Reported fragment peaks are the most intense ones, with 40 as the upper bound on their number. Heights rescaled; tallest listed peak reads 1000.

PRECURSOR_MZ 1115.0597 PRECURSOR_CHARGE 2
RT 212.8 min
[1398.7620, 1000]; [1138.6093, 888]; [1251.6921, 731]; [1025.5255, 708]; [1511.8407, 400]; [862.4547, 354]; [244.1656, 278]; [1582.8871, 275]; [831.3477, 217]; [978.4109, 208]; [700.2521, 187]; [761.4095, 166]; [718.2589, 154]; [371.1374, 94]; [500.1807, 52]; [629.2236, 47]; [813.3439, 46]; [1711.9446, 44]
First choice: EMGAEEALFILYTSGSTGKPK (confidence 99%)
PTMs: none
Elemental formula: C99H157N23O33S
Calculated monoisotopic mass: 2228.1035 Da
Precursor error: +0.6 ppm
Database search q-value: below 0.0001
From protein: Acetyl-coenzyme A synthetase 1 (acsA1, Q88EH6)
Taxon: Pseudomonas putida
Explained peaks:
[1398.7620, 1000] "y13"; [1138.6093, 888] "y11"; [1251.6921, 731] "y12"; [1025.5255, 708] "y10"; [1511.8407, 400] "y14"; [862.4547, 354] "y9"; [244.1656, 278] "y2"; [1582.8871, 275] "y15"; [831.3477, 217] "b8"; [978.4109, 208] "b9"; [700.2521, 187] "b7-H2O"; [761.4095, 166] "y8"; [718.2589, 154] "b7"; [371.1374, 94] "b4-H2O"; [500.1807, 52] "b5-H2O"; [629.2236, 47] "b6-H2O"; [813.3439, 46] "b8-H2O"; [1711.9446, 44] "y16"

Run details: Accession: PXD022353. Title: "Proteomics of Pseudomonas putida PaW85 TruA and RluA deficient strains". Biological source: Pseudomonas putida KT2440. Recorded for this sample: strain: PaW85 (KT2440 isogenic); material: whole cells; genotype: wild type; medium: M9 glucose + casamino acids; time: mid-log phase. Peptides were generated by digestion with trypsin. Note that the instrument was LTQ Orbitrap XL.